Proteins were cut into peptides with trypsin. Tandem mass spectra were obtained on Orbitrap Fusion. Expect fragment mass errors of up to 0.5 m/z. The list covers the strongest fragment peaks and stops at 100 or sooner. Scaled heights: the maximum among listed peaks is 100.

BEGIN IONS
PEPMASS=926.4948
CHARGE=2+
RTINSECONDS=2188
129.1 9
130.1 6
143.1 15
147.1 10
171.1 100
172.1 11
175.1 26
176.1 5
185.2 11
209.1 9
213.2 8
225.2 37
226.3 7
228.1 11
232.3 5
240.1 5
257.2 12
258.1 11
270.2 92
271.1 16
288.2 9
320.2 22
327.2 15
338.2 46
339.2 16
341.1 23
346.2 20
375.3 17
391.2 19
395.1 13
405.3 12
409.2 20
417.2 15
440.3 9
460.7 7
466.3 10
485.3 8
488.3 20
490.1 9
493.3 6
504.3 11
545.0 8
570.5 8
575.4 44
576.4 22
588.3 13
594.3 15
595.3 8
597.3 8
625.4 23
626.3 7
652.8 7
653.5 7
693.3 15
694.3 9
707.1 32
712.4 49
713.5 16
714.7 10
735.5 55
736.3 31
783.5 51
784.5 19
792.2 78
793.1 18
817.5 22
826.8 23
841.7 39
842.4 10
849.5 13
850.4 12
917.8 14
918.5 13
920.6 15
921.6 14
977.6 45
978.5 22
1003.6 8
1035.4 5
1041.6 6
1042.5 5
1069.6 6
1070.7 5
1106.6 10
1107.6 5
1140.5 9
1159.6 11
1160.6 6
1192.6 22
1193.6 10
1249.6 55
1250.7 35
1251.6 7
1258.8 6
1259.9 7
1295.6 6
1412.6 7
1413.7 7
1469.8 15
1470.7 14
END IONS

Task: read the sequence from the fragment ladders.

The precursor at m/z 926.4948, charge 2+, has a neutral mass of 1850.975 Da.

The y ladder begins at 19.018 (water plus a proton) and is read from the C-terminus:
y1 175.1: +156.1 = R
y2 288.2: +113.1 = L/I
y3 375.3: +87.1 = S
y4 488.3: +113.0 = L/I
y5 575.4: +87.1 = S
y6 712.4: +137.0 = H
y7 783.5: +71.1 = A
y8 920.6: +137.1 = H
y9 977.6: +57.0 = G
y11 1192.6: +215.0 = a gap that fits K/Q + S, or N + T (order open)
y12 1249.6: +57.0 = G
y13 1412.6: +163.0 = Y
y14 1469.8: +57.2 = G
Between the last y ion and the whole peptide (MH+): 382.2 = a gap that this step does not resolve

The b series goes from the N-terminus, and its starting value is a proton (1.007):
b2 171.1: +170.1 = a gap that fits A + V, or G + L/I (order open)
b3 270.2: +99.1 = V
b5 440.3: +170.1 = a gap that fits A + V, or G + L/I (order open)
b 1069.6: +629.3 = a gap that this step does not resolve
b 1140.5: +70.9 = A

Joining the ladders at b 270.2 and y 1469.8: 113.0 = L/I

What the steps support is <170.1>VLGYG<215.0>GHAHSLSLR; they leave the rest open. Each L may be isoleucine.

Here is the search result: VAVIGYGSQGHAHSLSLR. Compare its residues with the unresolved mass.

The gap of 170.1 is VA, calculated 170.106.
The gap of 215.0 is SQ, calculated 215.091.
Total: 1850.975 Da calculated, 1850.975 Da from the precursor.

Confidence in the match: 0.99
Annotated peaks:
m/z 175.1: y1
m/z 288.2: y2
m/z 375.3: y3
m/z 488.3: y4
m/z 575.4: y5
m/z 712.4: y6
m/z 783.5: y7
m/z 920.6: y8
m/z 977.6: y9
m/z 1192.6: y11
m/z 1249.6: y12
m/z 625.4: y12 2+
m/z 1412.6: y13
m/z 707.1: y13 2+
m/z 1469.8: y14
m/z 735.5: y14 2+
m/z 792.2: y15 2+
m/z 841.7: y16 2+
m/z 171.1: b2
m/z 270.2: b3
m/z 440.3: b5
m/z 1069.6: b11
m/z 1140.5: b12
m/z 143.1: a2
m/z 1041.6: a11
m/z 917.8: parent-H2O 2+
m/z 576.4: y5 isotope
m/z 713.5: y6 isotope
m/z 784.5: y7 isotope
m/z 978.5: y9 isotope
m/z 1193.6: y11 isotope
m/z 1250.7: y12 isotope
m/z 1413.7: y13 isotope
m/z 1470.7: y14 isotope